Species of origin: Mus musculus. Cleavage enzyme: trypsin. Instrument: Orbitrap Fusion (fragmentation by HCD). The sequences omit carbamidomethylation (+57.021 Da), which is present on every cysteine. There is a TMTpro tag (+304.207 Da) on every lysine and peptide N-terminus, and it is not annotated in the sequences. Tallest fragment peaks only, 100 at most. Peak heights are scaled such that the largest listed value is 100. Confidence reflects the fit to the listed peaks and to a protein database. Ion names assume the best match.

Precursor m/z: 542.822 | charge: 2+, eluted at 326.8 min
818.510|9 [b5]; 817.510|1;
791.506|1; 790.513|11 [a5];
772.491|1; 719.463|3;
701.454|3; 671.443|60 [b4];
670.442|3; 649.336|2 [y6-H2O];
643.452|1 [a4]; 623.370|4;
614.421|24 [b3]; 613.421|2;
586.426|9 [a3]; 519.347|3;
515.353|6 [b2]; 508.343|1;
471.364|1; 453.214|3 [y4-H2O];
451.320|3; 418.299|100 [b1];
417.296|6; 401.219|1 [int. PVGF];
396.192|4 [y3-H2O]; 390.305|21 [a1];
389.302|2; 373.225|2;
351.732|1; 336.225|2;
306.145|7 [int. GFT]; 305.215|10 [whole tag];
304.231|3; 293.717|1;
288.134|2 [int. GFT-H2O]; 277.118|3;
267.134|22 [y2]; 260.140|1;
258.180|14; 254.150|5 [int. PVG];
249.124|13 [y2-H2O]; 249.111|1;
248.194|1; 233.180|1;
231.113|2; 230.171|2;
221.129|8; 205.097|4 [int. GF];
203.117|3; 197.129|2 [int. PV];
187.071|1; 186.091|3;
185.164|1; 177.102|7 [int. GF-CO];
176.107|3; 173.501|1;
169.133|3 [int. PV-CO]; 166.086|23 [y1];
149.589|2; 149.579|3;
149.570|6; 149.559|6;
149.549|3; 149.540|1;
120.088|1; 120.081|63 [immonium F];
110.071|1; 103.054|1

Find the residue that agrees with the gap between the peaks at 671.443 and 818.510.
Delta = 147.067; match: phenylalanine (F) (residue mass 147.068).

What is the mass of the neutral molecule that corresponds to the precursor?
1083.629 Da, obtained as 2 × (m/z − 1.00728).

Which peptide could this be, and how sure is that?
1) LPVGFTF: firm